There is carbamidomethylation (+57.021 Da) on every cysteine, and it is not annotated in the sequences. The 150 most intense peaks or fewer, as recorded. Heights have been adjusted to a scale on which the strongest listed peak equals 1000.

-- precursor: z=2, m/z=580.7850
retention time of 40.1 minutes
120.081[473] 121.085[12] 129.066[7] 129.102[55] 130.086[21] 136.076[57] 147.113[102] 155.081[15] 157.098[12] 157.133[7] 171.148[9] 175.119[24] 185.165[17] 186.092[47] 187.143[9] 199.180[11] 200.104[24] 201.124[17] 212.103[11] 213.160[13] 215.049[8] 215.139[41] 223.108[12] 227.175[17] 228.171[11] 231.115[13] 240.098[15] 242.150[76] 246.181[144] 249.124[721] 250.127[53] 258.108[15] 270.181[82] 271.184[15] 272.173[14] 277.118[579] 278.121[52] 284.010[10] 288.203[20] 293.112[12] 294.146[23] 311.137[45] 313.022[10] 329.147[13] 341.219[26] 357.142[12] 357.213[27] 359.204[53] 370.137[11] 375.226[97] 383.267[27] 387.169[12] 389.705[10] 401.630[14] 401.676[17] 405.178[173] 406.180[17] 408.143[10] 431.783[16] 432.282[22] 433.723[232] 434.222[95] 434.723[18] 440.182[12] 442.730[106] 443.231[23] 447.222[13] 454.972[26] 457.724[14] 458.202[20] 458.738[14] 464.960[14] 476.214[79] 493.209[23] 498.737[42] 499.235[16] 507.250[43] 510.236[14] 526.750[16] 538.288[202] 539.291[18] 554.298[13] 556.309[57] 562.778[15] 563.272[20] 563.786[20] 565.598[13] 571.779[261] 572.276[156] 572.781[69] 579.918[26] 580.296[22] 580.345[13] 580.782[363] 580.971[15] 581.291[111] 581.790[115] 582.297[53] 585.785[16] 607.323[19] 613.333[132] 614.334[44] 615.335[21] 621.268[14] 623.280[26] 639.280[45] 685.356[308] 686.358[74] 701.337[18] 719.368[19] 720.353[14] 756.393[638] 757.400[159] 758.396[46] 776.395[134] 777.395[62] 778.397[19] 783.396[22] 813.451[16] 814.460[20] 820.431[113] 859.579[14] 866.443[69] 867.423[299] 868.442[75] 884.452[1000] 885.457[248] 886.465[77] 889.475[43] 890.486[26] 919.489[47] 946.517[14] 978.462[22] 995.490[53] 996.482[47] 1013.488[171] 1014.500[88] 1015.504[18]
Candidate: FEQAFYEVK (prob. 0.99)
Modified residues: none
Monoisotopic mass: 1159.5550 Da
Bonds covered: 8 of 8
Residues whose order the peaks leave open: none
Explained peaks:
* 120.08 = Imm-F
* 121.09 = Imm-F+i
* 129.10 = y_1-H2O
* 130.09 = y_1-NH3
* 136.08 = Imm-Y
* 147.11 = y_1
* 200.10 = internal QA
* 228.17 = y_2-H2O
* 240.10 = internal EQ-H2O
* 246.18 = y_2
* 249.12 = a_2
* 250.13 = a_2+i
* 258.11 = internal EQ
* 277.12 = b_2
* 278.12 = b_2+i
* 293.11 = internal YE
* 311.14 = internal FY
* 329.15 = internal EQA
* 357.21 = y_3-H2O
* 375.23 = y_3
* 387.17 = b_3-H2O
* 405.18 = b_3
* 406.18 = b_3+i
* 433.72 = y_7-H2O²⁺
* 434.22 = y_7-H2O²⁺+i
* 434.72 = y_7-H2O²⁺+2i
* 440.18 = internal FYE
* 442.73 = y_7²⁺
* 443.23 = y_7²⁺+i
* 458.20 = b_4-H2O
* 476.21 = b_4
* 498.74 = y_8-NH3²⁺
* 499.24 = y_8-NH3²⁺+i
* 507.25 = y_8²⁺
* 510.24 = internal QAFY
* 538.29 = y_4
* 539.29 = y_4+i
* 571.78 = prec-H2O²⁺
* 572.28 = prec-H2O²⁺+i
* 572.78 = prec-H2O²⁺+2i
* 580.78 = prec²⁺
* 623.28 = b_5
* 685.36 = y_5
* 686.36 = y_5+i
* 756.39 = y_6
* 757.40 = y_6+i
* 866.44 = y_7-H2O
* 867.42 = y_7-NH3
* 884.45 = y_7
* 885.46 = y_7+i
* 886.47 = y_7+2i
* 995.49 = y_8-H2O
* 1013.49 = y_8
* 1014.50 = y_8+i
* 1015.50 = y_8+2i

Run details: In terms of species, the sample is from Homo sapiens. Frag. method: HCD.